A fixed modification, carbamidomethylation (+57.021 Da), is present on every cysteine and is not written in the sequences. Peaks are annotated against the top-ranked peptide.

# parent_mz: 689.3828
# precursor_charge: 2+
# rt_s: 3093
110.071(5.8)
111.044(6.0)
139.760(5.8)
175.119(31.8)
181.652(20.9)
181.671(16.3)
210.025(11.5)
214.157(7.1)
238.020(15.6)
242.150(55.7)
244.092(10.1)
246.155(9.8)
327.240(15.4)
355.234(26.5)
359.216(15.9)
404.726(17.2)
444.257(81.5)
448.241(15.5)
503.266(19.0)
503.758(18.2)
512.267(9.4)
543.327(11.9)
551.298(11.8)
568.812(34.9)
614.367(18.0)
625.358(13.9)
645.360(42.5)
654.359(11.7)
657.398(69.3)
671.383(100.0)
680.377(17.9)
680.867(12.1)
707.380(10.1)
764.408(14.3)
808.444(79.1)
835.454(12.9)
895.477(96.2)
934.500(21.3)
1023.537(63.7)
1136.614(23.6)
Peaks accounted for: [(175.119, "y1"), (246.155, "y2"), (444.257, "y4"), (543.327, "y5"), (614.367, "y6"), (671.383, "y7"), (808.444, "y8"), (404.726, "y8²⁺"), (895.477, "y9"), (448.241, "y9²⁺"), (1023.537, "y10"), (512.267, "y10²⁺"), (1136.614, "y11"), (568.812, "y11²⁺"), (625.358, "y12²⁺"), (242.150, "b3"), (355.234, "b4"), (707.380, "b7"), (764.408, "b8"), (835.454, "b9"), (934.500, "b10"), (654.359, "y7-NH3"), (503.266, "y10-H2O²⁺"), (503.758, "y10-NH3²⁺"), (645.360, "y13-NH3²⁺"), (214.157, "a3"), (327.240, "a4"), (680.377, "p-H2O²⁺"), (680.867, "p-NH3²⁺"), (110.071, "imm(H)")]
ID: AGILQSHGAVPTAR (99%)
Modified residues: none
Precursor error: -1.0 ppm
Bonds covered: 11 of 13
Measured neutral mass: 1376.751 Da
Order taken from the database: A1-G2, P11-T12

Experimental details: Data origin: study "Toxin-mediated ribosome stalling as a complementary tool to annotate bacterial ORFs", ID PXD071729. The analysed material came from Mycobacterium tuberculosis H37Rv. Digestion of the proteins employed trypsin. Spectra from Orbitrap Eclipse.